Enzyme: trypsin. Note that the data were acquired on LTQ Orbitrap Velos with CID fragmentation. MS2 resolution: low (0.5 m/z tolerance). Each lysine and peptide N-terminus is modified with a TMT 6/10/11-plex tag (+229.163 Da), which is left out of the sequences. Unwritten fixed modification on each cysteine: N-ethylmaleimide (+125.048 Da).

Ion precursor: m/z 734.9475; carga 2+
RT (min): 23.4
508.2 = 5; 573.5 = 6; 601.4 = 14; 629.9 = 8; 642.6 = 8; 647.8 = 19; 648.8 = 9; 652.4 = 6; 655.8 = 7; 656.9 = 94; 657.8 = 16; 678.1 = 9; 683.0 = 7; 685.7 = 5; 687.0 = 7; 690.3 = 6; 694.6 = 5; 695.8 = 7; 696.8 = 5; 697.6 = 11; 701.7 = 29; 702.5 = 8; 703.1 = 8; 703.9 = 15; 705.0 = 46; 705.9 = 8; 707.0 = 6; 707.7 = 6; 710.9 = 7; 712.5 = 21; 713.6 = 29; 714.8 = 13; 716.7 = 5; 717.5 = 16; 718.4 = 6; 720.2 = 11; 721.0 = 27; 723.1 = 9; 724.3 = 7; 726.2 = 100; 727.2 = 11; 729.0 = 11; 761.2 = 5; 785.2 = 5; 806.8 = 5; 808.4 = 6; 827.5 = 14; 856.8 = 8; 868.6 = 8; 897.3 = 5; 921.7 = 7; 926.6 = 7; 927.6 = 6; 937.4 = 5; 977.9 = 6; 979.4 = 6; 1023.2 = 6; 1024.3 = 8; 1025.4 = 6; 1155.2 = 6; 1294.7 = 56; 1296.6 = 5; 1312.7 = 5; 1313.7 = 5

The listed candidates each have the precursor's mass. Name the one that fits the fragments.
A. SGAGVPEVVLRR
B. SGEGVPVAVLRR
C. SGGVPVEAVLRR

SGAGVPEVVLRR, listed as A. The b and y ion matches total 8 for A, 5 for B and 5 for C.

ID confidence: 98%
Assigned peaks:
mz,ion
642.6,y5
868.6,y7
601.4,b5
827.5,b7
926.6,b8
1294.7,b11
573.5,a5
726.2,parent-H2O++